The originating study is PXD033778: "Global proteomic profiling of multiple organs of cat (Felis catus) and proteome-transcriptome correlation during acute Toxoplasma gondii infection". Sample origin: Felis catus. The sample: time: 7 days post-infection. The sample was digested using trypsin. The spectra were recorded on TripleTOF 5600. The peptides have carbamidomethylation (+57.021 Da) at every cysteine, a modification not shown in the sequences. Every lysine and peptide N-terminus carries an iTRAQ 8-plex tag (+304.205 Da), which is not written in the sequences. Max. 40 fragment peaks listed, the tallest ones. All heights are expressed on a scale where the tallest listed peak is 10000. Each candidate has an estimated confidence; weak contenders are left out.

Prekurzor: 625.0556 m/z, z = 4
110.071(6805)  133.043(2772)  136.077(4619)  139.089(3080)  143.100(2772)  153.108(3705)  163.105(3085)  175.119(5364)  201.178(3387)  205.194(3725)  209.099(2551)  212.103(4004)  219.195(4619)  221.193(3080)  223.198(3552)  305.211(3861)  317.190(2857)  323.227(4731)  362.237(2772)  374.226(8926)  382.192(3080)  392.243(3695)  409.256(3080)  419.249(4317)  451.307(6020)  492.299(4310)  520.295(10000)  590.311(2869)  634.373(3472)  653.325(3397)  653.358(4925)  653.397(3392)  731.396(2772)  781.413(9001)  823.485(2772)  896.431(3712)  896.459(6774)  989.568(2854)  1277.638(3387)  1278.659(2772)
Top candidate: SQPNLDTCPFHDQPHLMR
Reliability: secure
Backbone bonds with an ion: 9 of 17
Protein match: Cystatin C (CST3, D5MTH1)
Neutral mass: 2496.193 Da
Labelled peaks:
  110.071 H immonium
  133.043 C(cam) immonium
  175.119 y1
  305.211 intact tag
  382.192 HLM internal
  392.243 b1
  419.249 y3
  492.299 a2
  520.295 b2
  653.358 y5
  731.396 b4
  781.413 y6
  896.431 y7
  1277.638 y10